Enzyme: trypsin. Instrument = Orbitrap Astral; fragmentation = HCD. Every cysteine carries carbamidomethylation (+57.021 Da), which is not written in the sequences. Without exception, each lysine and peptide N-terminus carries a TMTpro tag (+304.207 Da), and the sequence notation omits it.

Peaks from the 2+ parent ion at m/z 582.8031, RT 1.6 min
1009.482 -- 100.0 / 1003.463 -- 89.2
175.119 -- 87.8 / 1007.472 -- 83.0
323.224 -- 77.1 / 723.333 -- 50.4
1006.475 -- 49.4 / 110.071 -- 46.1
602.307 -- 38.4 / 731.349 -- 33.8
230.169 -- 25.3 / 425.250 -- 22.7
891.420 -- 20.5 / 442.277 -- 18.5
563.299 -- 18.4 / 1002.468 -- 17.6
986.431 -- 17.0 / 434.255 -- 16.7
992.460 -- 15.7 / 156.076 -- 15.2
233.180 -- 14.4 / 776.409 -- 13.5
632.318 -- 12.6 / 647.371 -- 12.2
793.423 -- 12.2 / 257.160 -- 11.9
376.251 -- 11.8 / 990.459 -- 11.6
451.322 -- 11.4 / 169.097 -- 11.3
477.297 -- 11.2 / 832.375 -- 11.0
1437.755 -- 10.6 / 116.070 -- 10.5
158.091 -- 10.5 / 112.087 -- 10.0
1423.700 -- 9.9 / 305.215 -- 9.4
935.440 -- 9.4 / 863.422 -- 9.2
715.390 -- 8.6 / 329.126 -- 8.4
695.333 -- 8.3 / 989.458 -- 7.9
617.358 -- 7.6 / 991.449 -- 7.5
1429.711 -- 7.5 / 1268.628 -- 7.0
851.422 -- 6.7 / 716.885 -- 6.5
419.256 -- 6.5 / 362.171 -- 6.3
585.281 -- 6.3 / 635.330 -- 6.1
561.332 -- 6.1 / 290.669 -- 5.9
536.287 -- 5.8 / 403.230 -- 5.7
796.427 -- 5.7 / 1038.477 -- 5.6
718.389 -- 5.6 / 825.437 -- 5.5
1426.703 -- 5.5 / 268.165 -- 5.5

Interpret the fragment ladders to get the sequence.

The 2+ precursor ion, m/z 582.8031, has neutral mass 1163.592 Da.

Stepping through the y ions from the C-terminus, beginning from water plus a proton (19.018):
y1 175.119: +156.101 = R
y ion 442.277: +267.158 = a gap, left open
y ion 602.307: +160.030 = C(+57.02)
y ion 731.349: +129.042 = E
Step from the final y ion to the whole peptide (MH+): 433.25 = E with the terminal +304.21

Here is the b series, read from the N-terminus and starting from a proton (1.007):
b1 434.255: +433.248 = E with the terminal +304.21
b2 563.299: +129.044 = E
b3 723.333: +160.034 = C(+57.02)
b5 891.420: +168.087 = tentatively A + P, order unknown
From the last b ion up to MH+ less water: 255.17 = tentatively R + V, order unknown

Between the cleavages of b 891.420 and y 175.119, by the precursor mass: 99.07 = V

Together the steps give EEC[168.087 Da]VR, with each open stretch written as its mass.

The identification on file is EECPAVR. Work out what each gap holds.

168.087: PA, 168.090 by calculation
The peptide's calculated mass is 1163.593 Da.

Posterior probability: 99%
Peak labels:
* 175.12 = y1
* 442.28 = y4
* 602.31 = y5
* 731.35 = y6
* 434.26 = b1
* 563.30 = b2
* 723.33 = b3
* 891.42 = b5
* 158.09 = y1-NH3
* 257.16 = y2-NH3
* 425.25 = y4-NH3
* 585.28 = y5-NH3
* 695.33 = a3
* 863.42 = a5
* 268.17 = internal PAV
* 329.13 = internal CPA
* 112.09 = immonium R-NH3
* 305.22 = cleaved tag